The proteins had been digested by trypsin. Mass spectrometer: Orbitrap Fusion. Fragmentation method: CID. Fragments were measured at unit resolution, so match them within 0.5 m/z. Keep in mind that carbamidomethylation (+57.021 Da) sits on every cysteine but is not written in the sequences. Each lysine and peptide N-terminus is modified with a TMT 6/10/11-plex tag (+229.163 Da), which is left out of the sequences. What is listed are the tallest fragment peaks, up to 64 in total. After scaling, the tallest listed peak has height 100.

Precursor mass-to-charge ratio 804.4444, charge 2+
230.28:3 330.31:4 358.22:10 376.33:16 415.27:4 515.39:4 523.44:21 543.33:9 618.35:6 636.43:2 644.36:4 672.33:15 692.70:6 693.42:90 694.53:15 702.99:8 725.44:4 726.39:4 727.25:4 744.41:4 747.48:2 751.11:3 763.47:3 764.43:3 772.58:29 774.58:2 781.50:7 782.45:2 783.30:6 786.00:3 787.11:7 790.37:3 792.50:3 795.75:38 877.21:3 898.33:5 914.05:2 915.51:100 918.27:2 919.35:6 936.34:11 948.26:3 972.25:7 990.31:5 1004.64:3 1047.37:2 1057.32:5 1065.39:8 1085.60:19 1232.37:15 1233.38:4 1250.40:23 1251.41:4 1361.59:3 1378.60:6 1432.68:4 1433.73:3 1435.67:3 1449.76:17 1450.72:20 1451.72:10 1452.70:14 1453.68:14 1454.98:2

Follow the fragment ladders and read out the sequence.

The precursor appears at m/z 804.4444 with charge 2+; its neutral mass is 1606.874 Da.

y fragments, read from the C-terminus, starting with one water and one proton (19.018):
y1 376.33: +357.31 = K(+229.16)
y2 523.44: +147.11 = F
y3 636.43: +112.99 = L/I
y4 693.42: +56.99 = G
y6 936.34: +242.92 = a gap that fits D + Q, or E + N, or G + W, or R + S (order open)
y? 1250.40: +314.06 = a gap that fits Q + W (order open)
From the last y ion up to MH+: 357.48 = Q with the terminal +229.16

b ions in order from the N-terminus, measured from a proton (1.007):
b1 358.22: +357.21 = Q with the terminal +229.16
b2 415.27: +57.05 = G
b3 543.33: +128.06 = Q
b4 672.33: +129.00 = E
b6 915.51: +243.18 = a gap that fits D + Q, or E + N, or G + W, or R + S (order open)
b7 972.25: +56.74 = G
b8 1085.60: +113.35 = L/I
b9 1232.37: +146.77 = F
(MH+ - H2O) less the final b ion: 357.50 = K(+229.16)

From these steps alone: QGQE<243.18>GLFK. Leu and Ile weigh the same, so both are written L.

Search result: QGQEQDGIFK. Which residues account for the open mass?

243.18 Da is QD, whose residues add up to 243.086.
The whole peptide comes to 1606.872 Da, against 1606.874 measured.

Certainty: very strong
Identified fragments: 330.31 a1 | 358.22 b1 | 376.33 y1 | 415.27 b2 | 515.39 a3 | 523.44 y2 | 543.33 b3 | 618.35 y3-H2O | 636.43 y3 | 644.36 a4 | 672.33 b4 | 693.42 y4 | 694.53 y4 M+1 | 783.30 b5-NH3 | 790.37 y5-H2O | 795.75 prec-H2O++ | 898.33 b6-NH3 | 915.51 b6 | 936.34 y6 | 972.25 b7 | 1085.60 b8 | 1232.37 b9 | 1233.38 b9 M+1 | 1250.40 y9 | 1251.41 y9 M+1